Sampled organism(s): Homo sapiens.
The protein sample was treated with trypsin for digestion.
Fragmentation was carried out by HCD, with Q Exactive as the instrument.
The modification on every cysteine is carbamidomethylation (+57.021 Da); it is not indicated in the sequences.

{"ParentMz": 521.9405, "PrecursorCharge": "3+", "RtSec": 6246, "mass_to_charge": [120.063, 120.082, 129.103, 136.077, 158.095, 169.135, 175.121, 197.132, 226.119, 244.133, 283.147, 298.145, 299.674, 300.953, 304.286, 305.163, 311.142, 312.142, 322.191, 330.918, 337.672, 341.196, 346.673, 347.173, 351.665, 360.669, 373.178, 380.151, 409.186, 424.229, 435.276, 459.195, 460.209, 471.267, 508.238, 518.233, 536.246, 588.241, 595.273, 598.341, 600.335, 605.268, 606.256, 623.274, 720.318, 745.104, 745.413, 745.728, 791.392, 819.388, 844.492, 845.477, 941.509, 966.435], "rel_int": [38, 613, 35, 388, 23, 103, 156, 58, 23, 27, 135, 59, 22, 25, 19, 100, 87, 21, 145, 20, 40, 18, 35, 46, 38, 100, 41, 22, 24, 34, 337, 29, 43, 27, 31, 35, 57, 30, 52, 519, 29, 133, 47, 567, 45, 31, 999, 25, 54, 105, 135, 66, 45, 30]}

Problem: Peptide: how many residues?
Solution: The peptide is 12 residues long.

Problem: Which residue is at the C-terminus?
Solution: It is arginine (R).

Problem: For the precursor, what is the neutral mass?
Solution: By the relation M = (m/z − 1.00728) × 3, M is 1562.800 Da.

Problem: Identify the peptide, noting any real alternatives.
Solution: DKESYPVFYLFR, 0.99

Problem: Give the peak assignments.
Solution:
imm. F 120.082
imm. Y 136.077
y1-NH3 158.095
int(PV-CO) 169.135
y1 175.121
int(PV) 197.132
b2-H2O 226.119
b2 244.133
int(FY-CO) 283.147
y4++ 299.674
y2-NH3 305.163
int(FY) 311.142
b5++ 312.142
y2 322.191
b6-H2O++ 351.665
b6++ 360.669
b3 373.178
int(ESY) 380.151
int(FYL) 424.229
y3 435.276
b4 460.209
y7++ 471.267
y4 598.341
b5-H2O 605.268
b5-NH3 606.256
b5 623.274
b6 720.318
y5 745.413
b7 819.388
y6 844.492

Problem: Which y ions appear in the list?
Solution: y1, y2, y3, y4, y5, y6 and y7.

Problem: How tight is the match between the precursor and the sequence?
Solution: The m/z should be 521.9329 in theory, so the error is +14.5 ppm.

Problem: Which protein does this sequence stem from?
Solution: Endoplasmic reticulum resident protein 29 (ERP29, P30040), residues 111 to 122.